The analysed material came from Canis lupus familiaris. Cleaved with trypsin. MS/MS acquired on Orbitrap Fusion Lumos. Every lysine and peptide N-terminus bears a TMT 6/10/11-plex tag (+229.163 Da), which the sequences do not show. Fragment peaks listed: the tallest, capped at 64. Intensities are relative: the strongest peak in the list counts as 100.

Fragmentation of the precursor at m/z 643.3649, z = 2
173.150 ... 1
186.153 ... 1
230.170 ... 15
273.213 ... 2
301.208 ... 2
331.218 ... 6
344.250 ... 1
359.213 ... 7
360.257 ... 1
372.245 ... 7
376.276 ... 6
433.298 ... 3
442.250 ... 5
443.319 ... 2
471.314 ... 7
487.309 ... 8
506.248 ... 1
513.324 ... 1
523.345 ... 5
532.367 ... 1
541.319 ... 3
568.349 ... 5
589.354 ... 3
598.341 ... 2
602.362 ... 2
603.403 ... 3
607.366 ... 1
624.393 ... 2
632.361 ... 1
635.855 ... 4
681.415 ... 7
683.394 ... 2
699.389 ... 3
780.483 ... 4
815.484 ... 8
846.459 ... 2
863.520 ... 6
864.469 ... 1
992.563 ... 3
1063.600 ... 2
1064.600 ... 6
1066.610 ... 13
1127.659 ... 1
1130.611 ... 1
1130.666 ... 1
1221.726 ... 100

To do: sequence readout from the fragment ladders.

The precursor at m/z 643.3649, charge 2+, has a neutral mass of 1284.715 Da.

y ions in order from the C-terminus, measured from water plus a proton (19.018):
y1 376.276: +357.258 = K(+229.16)
y2 523.345: +147.069 = F
y3 624.393: +101.048 = T
y4 681.415: +57.022 = G
y5 780.483: +99.068 = V
Spacing between the final y ion and MH+: 505.24 = a gap consistent with E + M(+15.99), after taking off the terminal +229.16

Series: b; read from: N-terminus; start: a proton (1.007):
b1 359.213: +358.206 = E with the terminal +229.16
b2 506.248: +147.035 = M(+15.99)

The peptide comes out as EM[Oxidation]VGTFK, calculated mass 1284.715 Da.

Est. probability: 0.99
Labelled peaks:
cleaved tag 230.170
a(1) 331.218
b(1) 359.213
y(1) 376.276
b(2)-CH4SO 442.250
b(2) 506.248
y(2) 523.345
b(3)-CH4SO 541.319
b(4)-CH4SO 598.341
y(3)-NH3 607.366
y(3) 624.393
y(4) 681.415
b(5)-CH4SO 699.389
y(5) 780.483
b(6)-CH4SO 846.459
y(6)-CH4SO 863.520